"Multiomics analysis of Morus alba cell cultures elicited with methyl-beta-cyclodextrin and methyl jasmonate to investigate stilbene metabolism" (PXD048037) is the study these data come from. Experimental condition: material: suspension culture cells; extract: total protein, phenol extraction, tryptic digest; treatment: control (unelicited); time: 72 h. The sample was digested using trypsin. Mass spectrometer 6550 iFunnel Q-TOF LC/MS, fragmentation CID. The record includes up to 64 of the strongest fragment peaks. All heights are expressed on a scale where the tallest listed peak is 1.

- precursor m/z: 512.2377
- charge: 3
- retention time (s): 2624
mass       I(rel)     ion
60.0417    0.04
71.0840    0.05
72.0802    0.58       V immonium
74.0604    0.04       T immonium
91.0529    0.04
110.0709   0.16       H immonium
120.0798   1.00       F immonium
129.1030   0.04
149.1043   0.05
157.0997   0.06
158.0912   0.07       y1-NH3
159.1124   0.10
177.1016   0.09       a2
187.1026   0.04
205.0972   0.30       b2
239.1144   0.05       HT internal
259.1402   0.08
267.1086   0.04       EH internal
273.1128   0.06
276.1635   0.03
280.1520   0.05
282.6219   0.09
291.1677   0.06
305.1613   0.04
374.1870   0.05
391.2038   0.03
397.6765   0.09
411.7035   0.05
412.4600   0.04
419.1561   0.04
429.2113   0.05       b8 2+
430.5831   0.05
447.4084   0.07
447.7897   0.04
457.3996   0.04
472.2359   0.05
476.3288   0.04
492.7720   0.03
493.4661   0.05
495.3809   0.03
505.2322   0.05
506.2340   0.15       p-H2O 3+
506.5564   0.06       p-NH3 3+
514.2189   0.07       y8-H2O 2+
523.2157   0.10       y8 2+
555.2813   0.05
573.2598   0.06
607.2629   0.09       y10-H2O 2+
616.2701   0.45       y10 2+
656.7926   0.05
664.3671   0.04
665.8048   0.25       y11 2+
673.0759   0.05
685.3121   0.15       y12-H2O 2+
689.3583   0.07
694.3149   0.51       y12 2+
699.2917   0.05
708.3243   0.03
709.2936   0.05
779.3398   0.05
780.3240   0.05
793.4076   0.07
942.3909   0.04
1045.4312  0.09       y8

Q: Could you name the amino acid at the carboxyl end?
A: R, arginine.

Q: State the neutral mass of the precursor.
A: It is 1533.691 Da, since (m/z − 1.00728) × 3 gives that value.

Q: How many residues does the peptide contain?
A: Residue count: 13.

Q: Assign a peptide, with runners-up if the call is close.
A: FGVSVEHTDSWDR, almost certain